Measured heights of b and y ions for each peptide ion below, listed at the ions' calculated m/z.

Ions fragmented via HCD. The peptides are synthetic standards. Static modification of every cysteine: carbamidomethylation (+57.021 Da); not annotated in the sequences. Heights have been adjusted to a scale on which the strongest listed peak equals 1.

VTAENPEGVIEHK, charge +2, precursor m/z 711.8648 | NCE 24
peak_mz = 147.113; int = 0.096; ann = y1
peak_mz = 201.123; int = 0.141; ann = b2
peak_mz = 272.160; int = 0.024; ann = b3
peak_mz = 284.172; int = 0.086; ann = y2
peak_mz = 401.203; int = 0.167; ann = b4
peak_mz = 413.214; int = 0.089; ann = y3
peak_mz = 511.767; int = 0.091; ann = y9^2
peak_mz = 515.246; int = 0.265; ann = b5
peak_mz = 526.298; int = 0.152; ann = y4
peak_mz = 576.288; int = 0.102; ann = y10^2
peak_mz = 611.807; int = 0.442; ann = y11^2
peak_mz = 612.299; int = 0.259; ann = b6
peak_mz = 638.812; int = 0.021; ann = b12^2
peak_mz = 662.331; int = 0.305; ann = y12^2
peak_mz = 682.388; int = 0.103; ann = y6
peak_mz = 741.341; int = 0.060; ann = b7
peak_mz = 798.363; int = 0.024; ann = b8
peak_mz = 811.431; int = 0.062; ann = y7
peak_mz = 897.431; int = 0.052; ann = b9
peak_mz = 908.484; int = 1.000; ann = y8
peak_mz = 1010.515; int = 0.032; ann = b10
peak_mz = 1022.527; int = 0.407; ann = y9
peak_mz = 1139.558; int = 0.021; ann = b11
peak_mz = 1151.569; int = 0.139; ann = y10
peak_mz = 1222.606; int = 0.180; ann = y11
peak_mz = 1276.617; int = 0.028; ann = b12

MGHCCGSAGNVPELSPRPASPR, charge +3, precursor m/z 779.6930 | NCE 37
peak_mz = 175.119; int = 0.287; ann = y1
peak_mz = 326.128; int = 0.679; ann = b3
peak_mz = 486.159; int = 0.147; ann = b4
peak_mz = 490.785; int = 0.486; ann = y9^2
peak_mz = 527.294; int = 0.243; ann = y5
peak_mz = 603.833; int = 0.665; ann = y11^2
peak_mz = 653.367; int = 0.193; ann = y12^2
peak_mz = 738.900; int = 0.295; ann = y14^2
peak_mz = 774.418; int = 0.315; ann = y15^2
peak_mz = 817.934; int = 0.154; ann = y16^2
peak_mz = 846.445; int = 0.593; ann = y17^2
peak_mz = 926.460; int = 0.873; ann = y18^2
peak_mz = 1006.475; int = 1.000; ann = y19^2
peak_mz = 1032.344; int = 0.215; ann = b10
peak_mz = 1206.659; int = 0.232; ann = y11

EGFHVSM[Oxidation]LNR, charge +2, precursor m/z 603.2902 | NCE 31
peak_mz = 175.119; int = 0.155; ann = y1
peak_mz = 187.071; int = 0.087; ann = b2
peak_mz = 289.162; int = 0.101; ann = y2
peak_mz = 334.140; int = 0.018; ann = b3
peak_mz = 402.246; int = 0.097; ann = y3
peak_mz = 436.724; int = 0.832; ann = y7^2
peak_mz = 471.199; int = 0.392; ann = b4
peak_mz = 510.258; int = 0.137; ann = y8^2
peak_mz = 538.769; int = 0.192; ann = y9^2
peak_mz = 549.281; int = 0.091; ann = y4
peak_mz = 570.267; int = 0.231; ann = b5
peak_mz = 636.313; int = 1.000; ann = y5
peak_mz = 657.299; int = 0.054; ann = b6
peak_mz = 735.382; int = 0.663; ann = y6
peak_mz = 804.334; int = 0.036; ann = b7
peak_mz = 872.441; int = 0.168; ann = y7
peak_mz = 1031.462; int = 0.032; ann = b9

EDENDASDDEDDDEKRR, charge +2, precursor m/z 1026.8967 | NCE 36
peak_mz = 175.119; int = 0.753; ann = y1
peak_mz = 245.077; int = 0.213; ann = b2
peak_mz = 459.315; int = 0.224; ann = y3
peak_mz = 531.744; int = 0.401; ann = y8^2
peak_mz = 588.358; int = 0.324; ann = y4
peak_mz = 589.258; int = 0.648; ann = y9^2
peak_mz = 603.189; int = 0.120; ann = b5
peak_mz = 690.287; int = 0.085; ann = y11^2
peak_mz = 703.385; int = 0.340; ann = y5
peak_mz = 725.806; int = 1.000; ann = y12^2
peak_mz = 783.319; int = 0.079; ann = y13^2
peak_mz = 818.411; int = 0.109; ann = y6
peak_mz = 840.341; int = 0.138; ann = y14^2
peak_mz = 904.862; int = 0.315; ann = y15^2
peak_mz = 933.438; int = 0.073; ann = y7
peak_mz = 1062.481; int = 0.080; ann = y8

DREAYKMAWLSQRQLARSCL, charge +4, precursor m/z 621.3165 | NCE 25
peak_mz = 132.102; int = 0.101; ann = y1
peak_mz = 382.190; int = 0.056; ann = b6^2
peak_mz = 447.711; int = 0.278; ann = b7^2
peak_mz = 472.215; int = 0.069; ann = b4
peak_mz = 483.229; int = 0.307; ann = b8^2
peak_mz = 506.605; int = 0.041; ann = y12^3
peak_mz = 566.306; int = 0.077; ann = y9^2
peak_mz = 573.964; int = 0.127; ann = y14^3
peak_mz = 576.269; int = 0.113; ann = b9^2
peak_mz = 609.822; int = 0.520; ann = y10^2
peak_mz = 632.811; int = 0.070; ann = b10^2
peak_mz = 635.278; int = 0.492; ann = b5
peak_mz = 666.364; int = 0.650; ann = y11^2
peak_mz = 694.696; int = 0.081; ann = y17^3
peak_mz = 759.404; int = 0.879; ann = y12^2
peak_mz = 763.373; int = 0.339; ann = b6
peak_mz = 794.922; int = 1.000; ann = y13^2
peak_mz = 847.445; int = 0.054; ann = y7
peak_mz = 860.443; int = 0.561; ann = y14^2
peak_mz = 924.490; int = 0.052; ann = y15^2

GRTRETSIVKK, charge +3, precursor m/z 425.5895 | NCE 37
peak_mz = 147.113; int = 0.925; ann = y1
peak_mz = 394.704; int = 1.000; ann = b7^2
peak_mz = 451.246; int = 0.712; ann = b8^2
peak_mz = 500.780; int = 0.314; ann = b9^2
peak_mz = 564.828; int = 0.270; ann = b10^2

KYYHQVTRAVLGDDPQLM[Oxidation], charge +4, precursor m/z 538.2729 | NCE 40
peak_mz = 166.053; int = 1.000; ann = y1
peak_mz = 279.137; int = 0.236; ann = y2
peak_mz = 292.166; int = 0.027; ann = b2
peak_mz = 360.677; int = 0.016; ann = b5^2
peak_mz = 455.229; int = 0.039; ann = b3
peak_mz = 511.272; int = 0.034; ann = b13^3
peak_mz = 538.785; int = 0.048; ann = b8^2
peak_mz = 549.614; int = 0.036; ann = b14^3
peak_mz = 574.304; int = 0.076; ann = b9^2
peak_mz = 592.288; int = 0.073; ann = b4
peak_mz = 623.838; int = 0.132; ann = b10^2
peak_mz = 680.380; int = 0.068; ann = b11^2
peak_mz = 720.346; int = 0.019; ann = b5
peak_mz = 766.404; int = 0.097; ann = b13^2
peak_mz = 823.918; int = 0.406; ann = b14^2

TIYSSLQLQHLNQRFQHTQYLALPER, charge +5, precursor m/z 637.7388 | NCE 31
peak_mz = 175.119; int = 0.273; ann = y1
peak_mz = 215.139; int = 0.815; ann = b2
peak_mz = 257.653; int = 0.028; ann = y4^2
peak_mz = 378.202; int = 0.033; ann = b3
peak_mz = 401.214; int = 0.722; ann = y3
peak_mz = 514.298; int = 0.318; ann = y4
peak_mz = 561.637; int = 0.026; ann = b14^3
peak_mz = 585.336; int = 1.000; ann = y5
peak_mz = 614.328; int = 0.052; ann = y10^2
peak_mz = 634.331; int = 0.066; ann = y15^3
peak_mz = 672.025; int = 0.069; ann = y16^3
peak_mz = 698.420; int = 0.369; ann = y6
peak_mz = 717.712; int = 0.283; ann = y17^3
peak_mz = 760.398; int = 0.203; ann = y18^3
peak_mz = 775.401; int = 0.047; ann = b19^3
peak_mz = 798.093; int = 0.458; ann = y19^3
peak_mz = 829.756; int = 0.093; ann = b20^3
peak_mz = 829.942; int = 0.042; ann = y13^2
peak_mz = 840.779; int = 0.282; ann = y20^3
peak_mz = 861.483; int = 0.438; ann = y7
peak_mz = 878.474; int = 0.199; ann = y21^3
peak_mz = 907.484; int = 0.636; ann = y22^3
peak_mz = 936.495; int = 0.551; ann = y23^3
peak_mz = 950.992; int = 0.119; ann = y15^2
peak_mz = 989.541; int = 0.169; ann = y8
peak_mz = 1007.534; int = 0.094; ann = y16^2
peak_mz = 1076.064; int = 0.157; ann = y17^2
peak_mz = 1090.589; int = 0.082; ann = y9
peak_mz = 1140.093; int = 0.085; ann = y18^2

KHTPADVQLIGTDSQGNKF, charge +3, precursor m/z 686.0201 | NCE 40
peak_mz = 166.086; int = 1.000; ann = y1
peak_mz = 266.161; int = 0.520; ann = b2
peak_mz = 294.181; int = 0.402; ann = y2
peak_mz = 325.666; int = 0.433; ann = b6^2
peak_mz = 367.209; int = 0.443; ann = b3
peak_mz = 375.201; int = 0.295; ann = b7^2
peak_mz = 408.224; int = 0.092; ann = y3
peak_mz = 439.230; int = 0.252; ann = b8^2
peak_mz = 464.262; int = 0.106; ann = b4
peak_mz = 465.246; int = 0.264; ann = y4
peak_mz = 650.326; int = 0.490; ann = b6
peak_mz = 680.336; int = 0.375; ann = y6
peak_mz = 749.394; int = 0.425; ann = b7
peak_mz = 795.363; int = 0.112; ann = y7
peak_mz = 877.453; int = 0.568; ann = b8
peak_mz = 953.432; int = 0.519; ann = y9
peak_mz = 990.537; int = 0.253; ann = b9
peak_mz = 1066.516; int = 0.162; ann = y10

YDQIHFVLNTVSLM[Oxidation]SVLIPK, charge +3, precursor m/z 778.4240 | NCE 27
peak_mz = 147.113; int = 0.081; ann = y1
peak_mz = 244.166; int = 1.000; ann = y2
peak_mz = 357.250; int = 0.204; ann = y3
peak_mz = 470.334; int = 0.116; ann = y4
peak_mz = 508.764; int = 0.080; ann = b8^2
peak_mz = 616.309; int = 0.226; ann = b10^2
peak_mz = 656.434; int = 0.149; ann = y6
peak_mz = 709.359; int = 0.089; ann = b12^2
peak_mz = 803.470; int = 0.221; ann = y7
peak_mz = 903.436; int = 0.185; ann = b7
peak_mz = 916.554; int = 0.143; ann = y8
peak_mz = 1003.586; int = 0.682; ann = y9
peak_mz = 1016.520; int = 0.177; ann = b8
peak_mz = 1102.654; int = 0.082; ann = y10
peak_mz = 1130.563; int = 0.099; ann = b9
peak_mz = 1231.611; int = 0.105; ann = b10
peak_mz = 1330.679; int = 0.096; ann = b11